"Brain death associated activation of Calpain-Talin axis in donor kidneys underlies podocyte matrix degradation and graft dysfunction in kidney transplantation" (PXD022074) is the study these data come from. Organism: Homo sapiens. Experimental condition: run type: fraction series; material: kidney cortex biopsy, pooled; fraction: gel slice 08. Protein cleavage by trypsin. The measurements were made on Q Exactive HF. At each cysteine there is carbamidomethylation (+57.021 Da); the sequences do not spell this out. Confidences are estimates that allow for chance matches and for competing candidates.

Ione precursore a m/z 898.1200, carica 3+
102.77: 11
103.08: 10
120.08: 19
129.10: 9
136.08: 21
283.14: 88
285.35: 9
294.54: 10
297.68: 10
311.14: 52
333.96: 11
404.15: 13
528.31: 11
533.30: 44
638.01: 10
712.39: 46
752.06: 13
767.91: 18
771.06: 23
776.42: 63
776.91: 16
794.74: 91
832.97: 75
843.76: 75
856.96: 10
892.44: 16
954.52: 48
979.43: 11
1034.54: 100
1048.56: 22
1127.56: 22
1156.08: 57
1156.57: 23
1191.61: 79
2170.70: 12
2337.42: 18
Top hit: YFAGWCDKIQGSTIPINQARPNR (0.90)
Modifications: only the fixed ones
Error: +1.6 ppm
Intensity explained: 79%
Precursor neutral mass: 2691.338 Da
Order taken from the database: G4-W5, D7-K8, G11-I14, P15-R23
Peak identities: y9^2 (533.30), y13^2 (712.39), y14^2 (776.42), y15^2 (832.97), y17^2 (954.52), y18^2 (1034.54), y20^2 (1156.08), y20^3 (771.06), y21^2 (1191.61), y21^3 (794.74), y22^3 (843.76), b2 (311.14), y9-NH3 (1048.56), a2 (283.14), precursor-NH3^3 (892.44), imm. F (120.08), imm. Y (136.08)